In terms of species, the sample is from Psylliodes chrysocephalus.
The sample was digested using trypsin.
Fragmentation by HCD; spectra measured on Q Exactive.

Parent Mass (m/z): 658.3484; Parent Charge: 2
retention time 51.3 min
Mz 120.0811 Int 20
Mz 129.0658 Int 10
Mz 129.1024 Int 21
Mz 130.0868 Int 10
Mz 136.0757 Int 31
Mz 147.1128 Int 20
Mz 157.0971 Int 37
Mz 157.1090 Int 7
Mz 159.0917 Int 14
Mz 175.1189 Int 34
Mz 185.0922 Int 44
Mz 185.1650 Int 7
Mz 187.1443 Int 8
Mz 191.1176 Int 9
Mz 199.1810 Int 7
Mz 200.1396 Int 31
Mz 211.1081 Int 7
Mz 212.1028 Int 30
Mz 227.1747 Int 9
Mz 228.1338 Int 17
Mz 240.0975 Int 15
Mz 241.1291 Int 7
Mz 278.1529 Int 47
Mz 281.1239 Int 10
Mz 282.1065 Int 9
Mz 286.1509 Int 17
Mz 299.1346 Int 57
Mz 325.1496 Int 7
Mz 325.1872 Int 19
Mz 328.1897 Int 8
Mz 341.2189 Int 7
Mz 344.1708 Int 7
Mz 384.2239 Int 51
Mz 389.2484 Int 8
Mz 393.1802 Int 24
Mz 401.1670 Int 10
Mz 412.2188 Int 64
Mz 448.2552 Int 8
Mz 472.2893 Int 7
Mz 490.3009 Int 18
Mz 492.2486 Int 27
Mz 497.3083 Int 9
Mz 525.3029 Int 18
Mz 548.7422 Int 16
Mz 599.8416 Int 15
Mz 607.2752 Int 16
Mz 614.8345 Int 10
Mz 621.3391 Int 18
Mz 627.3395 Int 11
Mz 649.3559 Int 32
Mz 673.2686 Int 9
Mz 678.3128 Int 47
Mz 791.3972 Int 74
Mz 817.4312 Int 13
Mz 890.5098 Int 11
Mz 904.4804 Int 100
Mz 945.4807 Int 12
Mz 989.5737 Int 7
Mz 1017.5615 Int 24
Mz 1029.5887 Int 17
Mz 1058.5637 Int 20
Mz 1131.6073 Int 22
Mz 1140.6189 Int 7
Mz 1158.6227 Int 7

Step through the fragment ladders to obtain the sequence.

Taking the precursor at m/z 658.3484 with its charge of 2+, we get a neutral mass of 1314.682 Da.

y ions: C-terminus first, starting mass water plus a proton (19.018):
y1 147.1128: +128.0950 = K
y2 278.1529: +131.0401 = M
y3 393.1802: +115.0273 = D
y4 492.2486: +99.0684 = V
y5 607.2752: +115.0266 = D
y6 678.3128: +71.0376 = A
y7 791.3972: +113.0844 = L/I
y8 904.4804: +113.0832 = L/I
y9 1017.5615: +113.0811 = L/I
y10 1131.6073: +114.0458 = N
Remainder from the last y ion to MH+: 184.08 = possibly P + S (order not shown)

b series, N-terminal residue first, counted from a proton (1.007):
b2 185.0922: +184.0849 = possibly P + S (order not shown)
b3 299.1346: +114.0424 = N
b4 412.2188: +113.0842 = L/I
b5 525.3029: +113.0841 = L/I

Putting the steps together: [184.0849 Da]NLLLADVDMK. This is not a full sequence. L is written for L/I.

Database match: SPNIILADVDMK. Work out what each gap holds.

SP weighs 184.085, for the gap of 184.0849.
Total: 1314.685 Da calculated, 1314.682 Da from the precursor.

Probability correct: 99%
Labelled peaks:
y1-H2O 129.1024
y1-NH3 130.0868
y1 147.1128
a2 157.0971
b2 185.0922
int. II-CO 199.1810
int. NI-CO 200.1396
int. PN 212.1028
int. II 227.1747
int. NI 228.1338
y2 278.1529
b3-H2O 281.1239
b3-NH3 282.1065
b3 299.1346
int. PNI 325.1872
int. NII 341.2189
a4 384.2239
y3 393.1802
int. ADVD 401.1670
b4 412.2188
y4 492.2486
a5 497.3083
b5 525.3029
y5 607.2752
y11 2+ 614.8345
y6 678.3128
y7 791.3972
y8 904.4804
y9 1017.5615
y10 1131.6073